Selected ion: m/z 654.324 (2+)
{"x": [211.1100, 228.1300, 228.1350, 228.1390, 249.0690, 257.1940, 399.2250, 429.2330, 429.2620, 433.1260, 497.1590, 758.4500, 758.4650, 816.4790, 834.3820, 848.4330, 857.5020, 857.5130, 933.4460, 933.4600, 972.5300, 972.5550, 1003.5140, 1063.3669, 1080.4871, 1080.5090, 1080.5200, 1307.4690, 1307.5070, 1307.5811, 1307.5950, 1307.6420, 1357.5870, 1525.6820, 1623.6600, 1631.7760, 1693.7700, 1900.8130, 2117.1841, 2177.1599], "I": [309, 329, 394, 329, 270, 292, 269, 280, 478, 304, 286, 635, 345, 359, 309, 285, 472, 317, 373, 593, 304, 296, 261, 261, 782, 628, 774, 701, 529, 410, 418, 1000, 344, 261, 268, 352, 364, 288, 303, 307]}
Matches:
#1 LNFVKGVVDSDD (prob. 90%)
PTMs: none
Elemental formula: C57H90N14O21
Explained intensity: 34%
Backbone bonds with an ion: 7 of 11
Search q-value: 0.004
From protein: Endoplasmin (HSP90B1, P14625)
Residues: 430-441
Organism: Homo sapiens
Labelled peaks:
ion	m/z
b2-NH3	211.11
b2	228.14
y2	249.07
b8++	429.26
y4-H2O	433.13
b7	758.45
y8	834.38
b8	857.51
y9	933.45
b9	972.56
y10	1080.52
p	1307.64

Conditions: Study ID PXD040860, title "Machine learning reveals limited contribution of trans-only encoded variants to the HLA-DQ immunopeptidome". The biological material was derived from Homo sapiens. Experimental condition: run type: fraction series; strain: IHW09084; material: HLA-homozygous B lymphoblastoid cells; medium: RPMI with 15% fetal bovine serum and sodium pyruvate; extract: HLA-DQ-bound peptides (SPVL3 antibody affinity eluate); fraction: RP-HPLC fraction 20. The peptides were not produced by a protease digestion step. MS used: TripleTOF 5600.